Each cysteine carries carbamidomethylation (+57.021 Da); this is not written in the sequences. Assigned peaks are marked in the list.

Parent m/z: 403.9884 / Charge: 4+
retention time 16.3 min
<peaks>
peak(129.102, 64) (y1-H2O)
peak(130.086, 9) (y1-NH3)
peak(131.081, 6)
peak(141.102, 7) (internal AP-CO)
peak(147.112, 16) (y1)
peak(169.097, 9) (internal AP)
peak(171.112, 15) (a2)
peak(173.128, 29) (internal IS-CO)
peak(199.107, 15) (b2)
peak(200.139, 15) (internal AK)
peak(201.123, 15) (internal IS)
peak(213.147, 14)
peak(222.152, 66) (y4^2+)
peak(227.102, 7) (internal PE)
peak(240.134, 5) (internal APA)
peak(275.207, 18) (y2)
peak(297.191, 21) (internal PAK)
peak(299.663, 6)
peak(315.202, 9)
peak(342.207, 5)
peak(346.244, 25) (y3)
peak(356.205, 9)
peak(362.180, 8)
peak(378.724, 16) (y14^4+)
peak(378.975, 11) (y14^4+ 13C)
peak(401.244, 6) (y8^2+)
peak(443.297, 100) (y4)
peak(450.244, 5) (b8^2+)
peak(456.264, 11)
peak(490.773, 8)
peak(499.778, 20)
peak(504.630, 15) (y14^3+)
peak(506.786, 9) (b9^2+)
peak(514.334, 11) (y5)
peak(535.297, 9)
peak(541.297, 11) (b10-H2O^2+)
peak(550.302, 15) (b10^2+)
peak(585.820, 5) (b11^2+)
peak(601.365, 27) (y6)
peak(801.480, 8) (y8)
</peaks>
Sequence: TPEKDKISLSAPAKK
Match confidence: 0.99
PTMs: none
Elemental formula: C71H125N19O23
Precursor mass error: +3.0 ppm
Bonds covered: 10 of 14
Source protein: E3 ubiquitin-protein ligase RBBP6 (RBBP6, Q7Z6E9)
Position in protein: 1194-1208
Species: Homo sapiens
Measured neutral mass: 1611.924 Da
Order not shown by the fragments: E3-I7

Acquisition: The sample under study is from Homo sapiens. The sample: strain: HEK293T; material: cells. Digest: trypsin. Which fragmentation method? HCD.